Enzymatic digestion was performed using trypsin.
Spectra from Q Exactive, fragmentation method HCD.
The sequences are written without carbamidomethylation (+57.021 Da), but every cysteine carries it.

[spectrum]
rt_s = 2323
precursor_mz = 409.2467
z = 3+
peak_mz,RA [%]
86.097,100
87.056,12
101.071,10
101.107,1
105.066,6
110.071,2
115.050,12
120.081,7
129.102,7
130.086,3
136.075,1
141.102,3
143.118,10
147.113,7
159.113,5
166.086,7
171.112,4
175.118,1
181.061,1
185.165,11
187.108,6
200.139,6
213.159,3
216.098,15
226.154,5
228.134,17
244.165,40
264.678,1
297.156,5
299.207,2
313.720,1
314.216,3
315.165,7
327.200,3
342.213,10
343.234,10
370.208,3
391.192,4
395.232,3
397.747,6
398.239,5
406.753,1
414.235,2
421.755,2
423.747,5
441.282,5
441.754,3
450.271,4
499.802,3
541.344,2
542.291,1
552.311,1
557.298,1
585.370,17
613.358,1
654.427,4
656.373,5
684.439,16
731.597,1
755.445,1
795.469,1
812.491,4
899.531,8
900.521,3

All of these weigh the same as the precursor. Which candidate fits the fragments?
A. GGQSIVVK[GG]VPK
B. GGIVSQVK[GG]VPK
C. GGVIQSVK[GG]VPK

Which one? B, GGIVSQVK[GG]VPK. Matching b and y ions: 7 for A, 15 for B and 10 for C.

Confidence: almost certain
Peak identities: {"86.097": "imm(L/I)", "87.056": "a2", "101.071": "imm(Q)", "101.107": "imm(K)", "115.050": "b2", "129.102": "y1-H2O", "130.086": "y1-NH3", "143.118": "int. GI-CO", "147.113": "y1", "159.113": "int. VS-CO", "171.112": "int. GI", "185.165": "int. IV-CO", "187.108": "int. VS", "200.139": "a3", "213.159": "int. IV", "216.098": "int. SQ", "226.154": "y2-H2O", "228.134": "b3", "244.165": "y2", "297.156": "int. VSQ-H2O", "299.207": "a4", "314.216": "int. VK[GG]-CO", "315.165": "int. VSQ", "327.200": "b4", "342.213": "int. VK[GG]", "343.234": "y3", "398.239": "y6-NH3²⁺", "406.753": "y6²⁺", "414.235": "b5", "441.282": "int. VK[GG]V", "441.754": "y7-NH3²⁺", "450.271": "y7²⁺", "499.802": "y8²⁺", "542.291": "b6", "585.370": "y4", "684.439": "y5", "795.469": "y6-NH3", "812.491": "y6", "899.531": "y7"}